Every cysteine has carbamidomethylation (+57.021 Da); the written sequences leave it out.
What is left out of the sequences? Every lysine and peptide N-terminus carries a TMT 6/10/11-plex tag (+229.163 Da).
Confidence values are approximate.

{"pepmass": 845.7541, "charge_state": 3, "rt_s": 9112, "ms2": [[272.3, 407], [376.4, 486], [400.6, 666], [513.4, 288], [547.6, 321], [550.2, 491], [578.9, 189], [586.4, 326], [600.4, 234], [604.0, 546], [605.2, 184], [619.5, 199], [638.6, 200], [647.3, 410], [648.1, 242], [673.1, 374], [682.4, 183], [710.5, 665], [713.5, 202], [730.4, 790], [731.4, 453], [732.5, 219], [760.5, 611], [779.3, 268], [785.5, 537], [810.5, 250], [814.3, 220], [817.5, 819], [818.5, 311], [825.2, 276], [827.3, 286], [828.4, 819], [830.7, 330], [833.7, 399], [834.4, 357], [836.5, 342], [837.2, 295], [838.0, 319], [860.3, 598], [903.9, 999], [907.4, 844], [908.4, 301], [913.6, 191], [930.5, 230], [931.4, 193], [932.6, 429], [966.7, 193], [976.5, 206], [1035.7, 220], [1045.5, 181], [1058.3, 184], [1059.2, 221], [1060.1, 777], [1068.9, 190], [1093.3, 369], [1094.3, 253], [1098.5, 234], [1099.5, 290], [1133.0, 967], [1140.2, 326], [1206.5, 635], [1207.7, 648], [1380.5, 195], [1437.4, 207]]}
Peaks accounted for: y2 = 272.3, y10^2 = 550.2, y4 = 586.4, y5 = 673.1, b11-18^2 = 710.5, y6 = 730.4, y6 M+1 = 731.4, b5 = 760.5, y7 = 817.5, y7 M+1 = 818.5, b14^2 = 860.3, b15^2 = 903.9, b6 = 907.4, b6 M+1 = 908.4, y8 = 930.5, b17-18^2 = 966.7, b18^2 = 1068.9, y10 = 1098.5, b19^2 = 1133.0, b8 = 1206.5, b10 = 1380.5, b11 = 1437.4
Likeliest peptide: EGDTQFWLSSGPALSGSWQPR (prob. 99%)
Chemical formula: C111[13C]4H168N29[15N]O35
Calculated mass: 2534.2393 Da
Precursor error: +0.5 ppm
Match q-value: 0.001
Protein: CD109 antigen (Cd109, Q8R422)
Protein positions: 1120-1140
Protein's organism: Mus musculus
Measured neutral mass: 2534.240 Da

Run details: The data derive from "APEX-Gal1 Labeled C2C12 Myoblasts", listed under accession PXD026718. Material from Mus musculus was analysed. The sample: strain: C2C12; material: myoblast cells; treatment: APEX-galectin-1 proximity labeling; extract: streptavidin enrichment of biotinylated proteins. The digesting enzyme was trypsin. These are CID spectra acquired on Orbitrap Fusion. Low-resolution MS/MS; allow 0.5 m/z on fragment masses.